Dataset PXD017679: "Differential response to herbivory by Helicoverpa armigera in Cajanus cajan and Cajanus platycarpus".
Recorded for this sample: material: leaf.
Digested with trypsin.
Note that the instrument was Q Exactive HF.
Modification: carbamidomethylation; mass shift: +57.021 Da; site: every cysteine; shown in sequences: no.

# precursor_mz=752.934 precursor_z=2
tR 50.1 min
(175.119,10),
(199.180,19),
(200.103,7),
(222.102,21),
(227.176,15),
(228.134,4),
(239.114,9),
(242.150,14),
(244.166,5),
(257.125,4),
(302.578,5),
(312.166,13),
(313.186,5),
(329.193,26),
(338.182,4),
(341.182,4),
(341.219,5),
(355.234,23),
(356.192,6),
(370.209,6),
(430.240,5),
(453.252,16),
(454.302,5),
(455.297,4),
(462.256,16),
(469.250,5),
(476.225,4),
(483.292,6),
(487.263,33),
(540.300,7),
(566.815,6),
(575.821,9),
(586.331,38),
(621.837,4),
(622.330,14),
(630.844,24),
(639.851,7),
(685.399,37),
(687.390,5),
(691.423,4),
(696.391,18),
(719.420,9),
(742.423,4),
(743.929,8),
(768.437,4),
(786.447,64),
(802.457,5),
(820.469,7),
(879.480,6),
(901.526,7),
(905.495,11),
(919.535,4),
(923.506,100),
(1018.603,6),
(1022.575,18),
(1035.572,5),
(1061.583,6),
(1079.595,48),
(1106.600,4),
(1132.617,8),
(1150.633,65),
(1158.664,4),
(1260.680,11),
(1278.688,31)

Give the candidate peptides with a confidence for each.
- ILQAGVHTVVGTPGR (confident, 99%)

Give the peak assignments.
175.119 [y1], 199.180 [a2], 200.103 [internal QA], 227.176 [b2], 228.134 [internal AGV], 239.114 [internal HT], 242.150 [internal LQ], 257.125 [internal QAG], 312.166 [y3-NH3], 313.186 [internal LQA], 329.193 [y3], 338.182 [internal VHT], 355.234 [b3], 356.192 [internal QAGV], 370.209 [internal LQAG], 430.240 [y4], 453.252 [y9-H2O++], 455.297 [a5], 462.256 [y9++], 469.250 [y5-H2O], 483.292 [b5], 487.263 [y5], 540.300 [y11++], 566.815 [y12-H2O++], 575.821 [y12++], 586.331 [y6], 630.844 [y13-H2O++], 639.851 [y13++], 685.399 [y7], 687.390 [y14-H2O++], 691.423 [a7], 696.391 [y14++], 719.420 [b7], 743.929 [p-H2O++], 768.437 [y8-H2O], 786.447 [y8], 802.457 [b8-H2O], 820.469 [b8], 901.526 [b9-H2O], 905.495 [y9-H2O], 919.535 [b9], 923.506 [y9], 1018.603 [b10], 1022.575 [y10], 1061.583 [y11-H2O], 1079.595 [y11], 1132.617 [y12-H2O], 1150.633 [y12], 1158.664 [b12-H2O], 1260.680 [y13-H2O], 1278.688 [y13]

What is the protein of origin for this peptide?
RNA helicase (KK1_013809, A0A151SUG8), residues 154 to 168 (not unique: other genes encoding it, 1).